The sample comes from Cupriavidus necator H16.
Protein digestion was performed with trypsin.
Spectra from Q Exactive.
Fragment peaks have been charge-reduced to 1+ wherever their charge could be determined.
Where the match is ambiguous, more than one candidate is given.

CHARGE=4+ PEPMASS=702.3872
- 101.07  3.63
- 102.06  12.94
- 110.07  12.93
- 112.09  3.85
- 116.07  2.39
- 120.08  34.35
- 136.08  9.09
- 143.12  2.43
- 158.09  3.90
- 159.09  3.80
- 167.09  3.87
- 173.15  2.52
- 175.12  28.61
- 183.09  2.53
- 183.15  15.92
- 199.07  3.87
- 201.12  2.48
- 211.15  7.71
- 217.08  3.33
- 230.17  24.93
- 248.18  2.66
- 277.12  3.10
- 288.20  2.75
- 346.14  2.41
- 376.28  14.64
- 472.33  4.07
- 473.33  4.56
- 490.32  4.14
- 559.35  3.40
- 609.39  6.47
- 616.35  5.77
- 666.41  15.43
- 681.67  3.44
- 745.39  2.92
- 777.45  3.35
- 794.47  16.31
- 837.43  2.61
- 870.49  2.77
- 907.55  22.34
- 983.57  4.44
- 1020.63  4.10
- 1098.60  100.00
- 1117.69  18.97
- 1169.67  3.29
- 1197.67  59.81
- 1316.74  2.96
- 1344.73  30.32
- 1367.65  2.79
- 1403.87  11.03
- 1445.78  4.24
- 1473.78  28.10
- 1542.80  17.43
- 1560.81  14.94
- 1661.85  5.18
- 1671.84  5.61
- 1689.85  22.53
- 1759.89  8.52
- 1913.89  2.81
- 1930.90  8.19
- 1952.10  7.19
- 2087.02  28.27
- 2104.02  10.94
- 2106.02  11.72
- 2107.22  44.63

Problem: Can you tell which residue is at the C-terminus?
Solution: Residue: arginine (R).

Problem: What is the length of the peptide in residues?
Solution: Residue count: 24.

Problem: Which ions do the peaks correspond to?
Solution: immonium Q 101.07, immonium E 102.06, immonium H 110.07, immonium R-NH3 112.09, immonium F 120.08, y1-NH3 158.09, y1 175.12, int. PI-CO 183.15, int. ES-H2O 199.07, int. PI 211.15, int. ES 217.08, intact tag 230.17, int. FE 277.12, y2 288.20, y4 472.33, y10²⁺ 559.35, y5 609.39, y6 666.41, y7-NH3 777.45, y7 794.47, b7 870.49, y8 907.55, b8 983.57, y9 1020.63, b9 1098.60, y10 1117.69, a10 1169.67, b10 1197.67, y12-NH3 1316.74, b11 1344.73, y13-NH3 1445.78, b12 1473.78, b13-H2O 1542.80, b13 1560.81, a14 1661.85, b14-H2O 1671.84, b14 1689.85

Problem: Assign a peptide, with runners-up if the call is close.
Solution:
- [TMT6plex]-GRPGMAAIDVFESEPILQGHALLR (0.99)

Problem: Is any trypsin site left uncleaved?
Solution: No.

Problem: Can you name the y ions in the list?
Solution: y1, y2, y4, y5, y6, y7, y8, y9 and y10.